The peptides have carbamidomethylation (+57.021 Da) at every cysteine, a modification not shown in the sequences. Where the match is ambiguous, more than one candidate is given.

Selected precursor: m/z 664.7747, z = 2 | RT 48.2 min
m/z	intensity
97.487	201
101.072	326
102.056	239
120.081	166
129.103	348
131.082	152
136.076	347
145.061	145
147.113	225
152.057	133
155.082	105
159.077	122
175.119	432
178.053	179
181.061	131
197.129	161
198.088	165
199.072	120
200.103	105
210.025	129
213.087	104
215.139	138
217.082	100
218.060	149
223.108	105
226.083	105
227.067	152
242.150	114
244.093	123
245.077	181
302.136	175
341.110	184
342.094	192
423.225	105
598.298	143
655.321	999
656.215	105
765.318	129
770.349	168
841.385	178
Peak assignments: 175.12 y1 +R | 598.30 y4 +PYY | 655.32 y5 +G | 770.35 y6 +D | 841.39 y7 +A | 244.09 b2 +QD | 226.08 b2-H2O | 227.07 b2-NH3 | 341.11 b3-H2O | 342.09 b3-NH3 | 656.22 b6-H2O | 101.07 a1 | 155.08 internal GP | 217.08 internal DE-CO | 245.08 internal DE | 102.06 E immonium | 136.08 Y immonium
Sequence: QDDEADGPYYR
Posterior probability: 0.99
Competing matches: nothing close
Modifications: none; Elemental formula: C56H77N15O23; Mass error: +2.4 ppm; Share of listed intensity explained: 54%; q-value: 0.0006; Neutral mass: 1327.535 Da; Order not shown by the fragments: Q1-D2, D3-E4, P8-Y10

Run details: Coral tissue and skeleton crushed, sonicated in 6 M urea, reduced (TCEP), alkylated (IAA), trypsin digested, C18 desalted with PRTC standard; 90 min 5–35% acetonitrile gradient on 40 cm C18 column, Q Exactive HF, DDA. The peptides result from digestion with trypsin. The fragmentation method was HCD.